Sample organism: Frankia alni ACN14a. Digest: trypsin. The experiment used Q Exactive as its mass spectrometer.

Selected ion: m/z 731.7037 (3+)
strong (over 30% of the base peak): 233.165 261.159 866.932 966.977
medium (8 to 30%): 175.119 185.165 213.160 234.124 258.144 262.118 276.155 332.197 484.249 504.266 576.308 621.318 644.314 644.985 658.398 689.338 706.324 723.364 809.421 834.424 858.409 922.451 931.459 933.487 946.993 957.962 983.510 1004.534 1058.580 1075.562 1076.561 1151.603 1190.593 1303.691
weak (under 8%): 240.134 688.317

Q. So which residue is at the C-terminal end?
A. Lysine, symbol K.

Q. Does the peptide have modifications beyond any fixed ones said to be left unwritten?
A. Yes: deamidation on N5.

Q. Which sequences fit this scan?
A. FLAEN[+0.9840]GEKIDAAVKSDVEEK
P(correct): 98%

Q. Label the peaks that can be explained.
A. 233.165: a2, 258.144: y2-H2O, 261.159: b2, 276.155: y2, 332.197: b3, 504.266: y4, 644.985: y18+++, 688.317: y6-H2O, 706.324: y6, 809.421: y15++, 834.424: y7, 858.409: y16-NH3++, 866.932: y16++, 922.451: y17-H2O++, 931.459: y17++, 933.487: y8, 957.962: y18-H2O++, 966.977: y18++, 1004.534: y9, 1075.562: y10, 1076.561: y10 iso1, 1190.593: y11, 1303.691: y12